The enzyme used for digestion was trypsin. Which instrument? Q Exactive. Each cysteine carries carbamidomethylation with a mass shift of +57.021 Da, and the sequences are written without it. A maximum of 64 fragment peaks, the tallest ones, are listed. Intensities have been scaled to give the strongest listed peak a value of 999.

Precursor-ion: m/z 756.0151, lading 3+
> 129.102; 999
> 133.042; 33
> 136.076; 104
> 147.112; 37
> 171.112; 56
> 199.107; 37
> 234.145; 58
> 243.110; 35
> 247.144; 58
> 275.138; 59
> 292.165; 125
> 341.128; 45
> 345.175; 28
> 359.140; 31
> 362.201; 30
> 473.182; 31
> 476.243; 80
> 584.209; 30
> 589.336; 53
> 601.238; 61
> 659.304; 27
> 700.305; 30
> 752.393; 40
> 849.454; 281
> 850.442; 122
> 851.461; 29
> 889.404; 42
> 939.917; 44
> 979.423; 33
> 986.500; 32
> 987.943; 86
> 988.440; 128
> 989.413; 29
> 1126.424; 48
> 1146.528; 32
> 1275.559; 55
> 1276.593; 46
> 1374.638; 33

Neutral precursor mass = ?
M = (m/z − 1.00728) × 3 = 2265.023 Da.

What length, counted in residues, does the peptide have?
18 amino acid residues.

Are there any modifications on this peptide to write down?
No, none.

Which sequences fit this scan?
1) YKPTCNQVECHPYLNQSK	99%

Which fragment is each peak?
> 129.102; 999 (y1-H2O)
> 133.042; 33 (C(cam) immonium)
> 136.076; 104 (Y immonium)
> 147.112; 37 (y1)
> 171.112; 56 (none)
> 199.107; 37 (none)
> 234.145; 58 (y2)
> 243.110; 35 (none)
> 247.144; 58 (none)
> 275.138; 59 (b2-NH3)
> 292.165; 125 (b2)
> 341.128; 45 (internal PTC-H2O)
> 345.175; 28 (y3-NH3)
> 359.140; 31 (internal PTC)
> 362.201; 30 (y3)
> 473.182; 31 (internal PTCN)
> 476.243; 80 (y4)
> 584.209; 30 (none)
> 589.336; 53 (y5)
> 601.238; 61 (internal PTCNQ)
> 659.304; 27 (none)
> 700.305; 30 (b11-H2O++)
> 752.393; 40 (y6)
> 849.454; 281 (y7)
> 850.442; 122 (none)
> 851.461; 29 (none)
> 889.404; 42 (none)
> 939.917; 44 (none)
> 979.423; 33 (y16-NH3++)
> 986.500; 32 (y8)
> 987.943; 86 (y16++)
> 988.440; 128 (y16++ isotope)
> 989.413; 29 (none)
> 1126.424; 48 (none)
> 1146.528; 32 (y9)
> 1275.559; 55 (y10)
> 1276.593; 46 (none)
> 1374.638; 33 (y11)